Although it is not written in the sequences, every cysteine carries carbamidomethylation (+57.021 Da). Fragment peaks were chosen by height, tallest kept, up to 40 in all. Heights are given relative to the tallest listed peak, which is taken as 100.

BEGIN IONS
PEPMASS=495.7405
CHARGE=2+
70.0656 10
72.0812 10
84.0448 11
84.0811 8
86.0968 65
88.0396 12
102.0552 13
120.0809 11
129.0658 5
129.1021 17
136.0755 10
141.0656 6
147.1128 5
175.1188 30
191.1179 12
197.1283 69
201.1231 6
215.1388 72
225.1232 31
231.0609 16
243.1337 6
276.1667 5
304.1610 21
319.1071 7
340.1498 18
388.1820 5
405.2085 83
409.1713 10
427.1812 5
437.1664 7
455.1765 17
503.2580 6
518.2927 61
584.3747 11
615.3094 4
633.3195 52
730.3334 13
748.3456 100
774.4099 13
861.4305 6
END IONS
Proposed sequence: ELDDLTER (99%)
Modified residues: none
Monoisotopic mass: 989.4666 Da
Intensity explained: 73%
Backbone bonds with an ion: 7 of 7
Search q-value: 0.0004
Protein: Peptide/opine/nickel ABC uptake transporter, substrate-binding protein (NCAV_0776, A0A2K5AQR5)
Organism: Candidatus Nitrosocaldus
Observed mass: 989.466 Da
Residues the ladder does not order: none
Peak assignments:
84.04 immonium E-H2O
86.10 immonium L/I
88.04 immonium D
102.06 a1
175.12 y1
215.14 a2
225.12 b2-H2O
231.06 internal DD
243.13 b2
304.16 y2
340.15 b3-H2O
388.18 y3-NH3
405.21 y3
455.18 b4-H2O
518.29 y4
615.31 y5-H2O
633.32 y5
730.33 y6-H2O
748.35 y6
861.43 y7

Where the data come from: The sample derives from Candidatus Nitrosocaldus cavascurensis. Recorded for this sample: material: cell membrane fraction; medium: freshwater medium with 1 mM ammonium chloride and 1 mM pyruvate; setting: bioreactor batch culture at 68 °C, pH 7.0; extract: n-dodecyl-beta-D-maltoside solubilized membrane proteins, blue-native PAGE gel bands. Proteins were digested with trypsin. Measurements were performed with Q Exactive HF as the instrument. These are deconvoluted peaks, so an ion of higher charge, the precursor included, can appear at its 1+ m/z.